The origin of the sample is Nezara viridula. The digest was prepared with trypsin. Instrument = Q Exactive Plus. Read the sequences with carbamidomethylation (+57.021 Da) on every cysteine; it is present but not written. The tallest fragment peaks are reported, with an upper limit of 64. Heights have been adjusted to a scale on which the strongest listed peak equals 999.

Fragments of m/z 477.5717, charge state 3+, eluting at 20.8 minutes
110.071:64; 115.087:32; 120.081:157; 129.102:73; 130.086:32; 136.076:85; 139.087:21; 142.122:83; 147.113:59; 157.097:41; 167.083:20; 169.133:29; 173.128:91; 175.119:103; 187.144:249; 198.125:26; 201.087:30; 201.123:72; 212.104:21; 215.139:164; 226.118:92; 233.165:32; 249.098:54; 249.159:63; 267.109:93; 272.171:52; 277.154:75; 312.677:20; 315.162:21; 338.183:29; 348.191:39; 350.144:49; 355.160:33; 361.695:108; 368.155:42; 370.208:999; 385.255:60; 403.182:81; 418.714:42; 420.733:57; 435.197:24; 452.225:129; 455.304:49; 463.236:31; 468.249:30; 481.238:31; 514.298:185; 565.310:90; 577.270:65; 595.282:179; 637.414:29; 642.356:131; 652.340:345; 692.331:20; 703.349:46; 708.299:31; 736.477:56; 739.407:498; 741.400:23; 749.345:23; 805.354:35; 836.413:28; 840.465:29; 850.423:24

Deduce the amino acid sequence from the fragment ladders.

A precursor at m/z 477.5717 with charge 3+ means a neutral mass of 1429.693 Da.

y ladder from the C-terminus, baseline water + proton = 19.018:
y1 175.119: +156.101 = R
y2 338.183: +163.064 = Y
y3 452.225: +114.042 = N
y4 565.310: +113.085 = L/I
y5 652.340: +87.030 = S
y7 836.413: +184.073 = a gap that may be P + S (this step gives no order)
How far from the last y ion to MH+? 594.29 = a gap (residues unknown)

Take a proton (1.007) as the start and read the b series from the N-terminus:
b2 267.109: +266.102 = a gap that may be E + H (this step gives no order)
b3 368.155: +101.046 = T
b4 481.238: +113.083 = L/I
b5 595.282: +114.044 = N
b6 692.331: +97.049 = P

From b 692.331, y 652.340 and the neutral mass: 87.04 = S

Result: <266.102>TLNPSSLNYR, incomplete where a mass is shown. I and L are not distinguished.

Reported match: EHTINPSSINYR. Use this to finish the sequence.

EH weighs 266.102, for the gap of 266.102.
Whole peptide: calculated 1429.695 Da, measured 1429.693.

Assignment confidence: 99%
Peak assignments: [(652.34, "y5"), (595.28, "b5"), (452.23, "y3"), (175.12, "y1"), (267.11, "b2"), (565.31, "y4"), (136.08, "imm Y"), (577.27, "b5-H2O"), (110.07, "imm H"), (249.10, "b2-H2O"), (350.14, "b3-H2O"), (368.16, "b3"), (418.71, "y7^2"), (481.24, "b4"), (463.24, "b4-H2O"), (338.18, "y2"), (836.41, "y7"), (435.20, "y3-NH3"), (692.33, "b6")]